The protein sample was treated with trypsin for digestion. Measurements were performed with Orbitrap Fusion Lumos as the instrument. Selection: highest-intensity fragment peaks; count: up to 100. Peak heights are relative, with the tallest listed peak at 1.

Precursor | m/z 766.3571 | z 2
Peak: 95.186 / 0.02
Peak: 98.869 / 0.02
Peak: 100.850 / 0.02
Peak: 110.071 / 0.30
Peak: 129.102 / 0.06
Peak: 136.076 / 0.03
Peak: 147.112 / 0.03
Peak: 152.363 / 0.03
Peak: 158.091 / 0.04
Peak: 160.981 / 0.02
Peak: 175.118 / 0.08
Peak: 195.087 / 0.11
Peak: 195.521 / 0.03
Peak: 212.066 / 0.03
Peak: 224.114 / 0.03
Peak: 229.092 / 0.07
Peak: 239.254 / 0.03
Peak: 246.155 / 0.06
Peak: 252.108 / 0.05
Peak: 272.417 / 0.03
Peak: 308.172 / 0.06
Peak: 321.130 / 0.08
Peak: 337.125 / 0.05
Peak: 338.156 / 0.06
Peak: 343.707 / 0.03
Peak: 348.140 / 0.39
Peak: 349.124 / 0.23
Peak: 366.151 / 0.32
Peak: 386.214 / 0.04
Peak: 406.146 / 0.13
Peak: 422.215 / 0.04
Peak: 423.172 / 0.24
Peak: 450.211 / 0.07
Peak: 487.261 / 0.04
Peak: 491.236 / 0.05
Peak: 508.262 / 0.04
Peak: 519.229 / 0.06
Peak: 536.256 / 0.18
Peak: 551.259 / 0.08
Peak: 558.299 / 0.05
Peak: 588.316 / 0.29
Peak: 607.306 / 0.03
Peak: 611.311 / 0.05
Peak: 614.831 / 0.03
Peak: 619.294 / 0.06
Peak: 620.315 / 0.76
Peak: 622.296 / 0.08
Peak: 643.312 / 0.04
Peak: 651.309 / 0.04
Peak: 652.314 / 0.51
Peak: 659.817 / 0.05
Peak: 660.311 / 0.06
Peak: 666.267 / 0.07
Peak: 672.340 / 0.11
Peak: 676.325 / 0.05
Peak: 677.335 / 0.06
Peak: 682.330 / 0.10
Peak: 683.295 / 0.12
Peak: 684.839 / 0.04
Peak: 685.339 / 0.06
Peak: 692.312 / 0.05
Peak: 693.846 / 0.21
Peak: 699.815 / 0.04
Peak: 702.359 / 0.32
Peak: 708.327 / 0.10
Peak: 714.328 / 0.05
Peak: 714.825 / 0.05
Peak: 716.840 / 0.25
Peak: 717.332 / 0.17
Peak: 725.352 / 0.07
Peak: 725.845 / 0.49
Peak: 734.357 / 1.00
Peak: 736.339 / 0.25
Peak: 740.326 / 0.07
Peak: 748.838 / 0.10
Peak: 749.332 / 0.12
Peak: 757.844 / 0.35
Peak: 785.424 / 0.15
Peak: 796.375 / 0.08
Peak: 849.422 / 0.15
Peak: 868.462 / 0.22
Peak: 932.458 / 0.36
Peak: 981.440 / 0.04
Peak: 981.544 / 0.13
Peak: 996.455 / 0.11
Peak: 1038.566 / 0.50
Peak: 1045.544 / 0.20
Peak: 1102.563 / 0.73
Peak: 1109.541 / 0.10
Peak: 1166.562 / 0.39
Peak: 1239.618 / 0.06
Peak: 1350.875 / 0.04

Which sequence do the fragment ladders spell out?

Given a precursor m/z of 766.3571 and a charge of 2+, the neutral mass equals 1530.700 Da.

y series (read from the C-terminus; start 19.018, water plus a proton):
y1 175.118: +156.100 = R
y2 246.155: +71.037 = A
y4 450.211: +204.056 = a gap (could be G + M(+15.99), in either order)
y5 551.259: +101.048 = T
y6 622.296: +71.037 = A
y7 736.339: +114.043 = N
y8 849.422: +113.083 = L/I
y9 996.455: +147.033 = M(+15.99)
y10 1109.541: +113.086 = L/I
y11 1166.562: +57.021 = G
Last y -> MH+ (whole peptide): 365.14 = an unassigned stretch

b series | from N-terminus | start H+ (1.007):
b2 229.092: +228.085 = a gap (could be M + P, or N + N, in either order)
b3 366.151: +137.059 = H
b4 423.172: +57.021 = G
b5 536.256: +113.084 = L/I
b6 683.295: +147.039 = M(+15.99)
b7 796.375: +113.080 = L/I

Together the steps give {228.085}HGLM(ox)LNAT{204.056}AR, with each open stretch written as its mass. L is written for L/I.

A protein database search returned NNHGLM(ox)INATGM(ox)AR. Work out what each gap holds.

- NN: calculated 228.086, observed 228.085
- GM(ox): calculated 204.057, observed 204.056
The whole peptide comes to 1530.703 Da, against 1530.700 measured.

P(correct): 99%
Peak identities:
734.357: p-CH4SO^2
620.315: y_12-CH4SO^2
1102.563: y_11-CH4SO
652.314: y_12^2
348.140: b_3-H2O
1166.562: y_11
932.458: y_9-CH4SO
757.844: p-NH3^2
366.151: b_3
110.071: H immonium
736.339: y_7
423.172: b_4
349.124: b_3-NH3
1045.544: y_10-CH4SO
536.256: b_5
849.422: y_8
785.424: y_8-CH4SO
406.146: b_4-NH3
683.295: b_6
672.340: y_7-CH4SO
996.455: y_9
1109.541: y_10
551.259: y_5
796.375: b_7
622.296: y_6
175.118: y_1
229.092: b_2
666.267: b_6-NH3
450.211: y_4
519.229: b_5-NH3
308.172: HGL internal
1239.618: y_12-CH4SO
246.155: y_2
619.294: b_6-CH4SO
338.156: a_3
558.299: y_6-CH4SO
386.214: y_4-CH4SO
508.262: a_5
422.215: NHGL internal
158.091: y_1-NH3
643.312: y_12-H2O^2
487.261: y_5-CH4SO
212.066: b_2-NH3